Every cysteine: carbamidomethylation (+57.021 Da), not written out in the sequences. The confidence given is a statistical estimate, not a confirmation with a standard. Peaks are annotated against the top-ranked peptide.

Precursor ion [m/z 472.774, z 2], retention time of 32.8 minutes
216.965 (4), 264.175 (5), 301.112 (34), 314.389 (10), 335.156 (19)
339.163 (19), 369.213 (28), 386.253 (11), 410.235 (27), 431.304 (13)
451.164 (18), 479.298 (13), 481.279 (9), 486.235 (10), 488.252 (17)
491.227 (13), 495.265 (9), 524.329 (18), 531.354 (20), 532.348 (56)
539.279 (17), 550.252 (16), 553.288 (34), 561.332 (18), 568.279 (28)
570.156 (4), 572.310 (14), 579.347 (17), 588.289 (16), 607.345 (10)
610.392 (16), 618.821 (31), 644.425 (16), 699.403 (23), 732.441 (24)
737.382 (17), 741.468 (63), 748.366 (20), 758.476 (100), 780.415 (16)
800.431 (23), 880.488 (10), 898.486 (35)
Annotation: 531.354 = y5, 644.425 = y6 +L, 758.476 = y7 +N, 301.112 = b3 +GEN, 780.415 = b8-H2O
Possible peptides:
1) GENLTVIAK	0.90
Modified residues: none
Theoretical neutral mass: 943.5338 Da
Intensity explained: 20%
Protein: Cell wall-associated hydrolase, NlpC family (SAMN05444388_11332, A0A1M5U7H4)
Taxon: Flavobacterium johnsoniae
Order not shown by the fragments: G1-E2, T5-K9

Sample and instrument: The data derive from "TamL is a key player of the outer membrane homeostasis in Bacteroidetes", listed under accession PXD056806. Sample species: Flavobacterium johnsoniae. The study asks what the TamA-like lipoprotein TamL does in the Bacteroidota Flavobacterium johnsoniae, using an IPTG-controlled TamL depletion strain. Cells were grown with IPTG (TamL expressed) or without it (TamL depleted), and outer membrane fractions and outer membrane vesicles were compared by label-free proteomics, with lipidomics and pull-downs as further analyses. Sample details: medium: CYE medium. Digestion of the proteins employed trypsin. These spectra were measured on timsTOF Pro.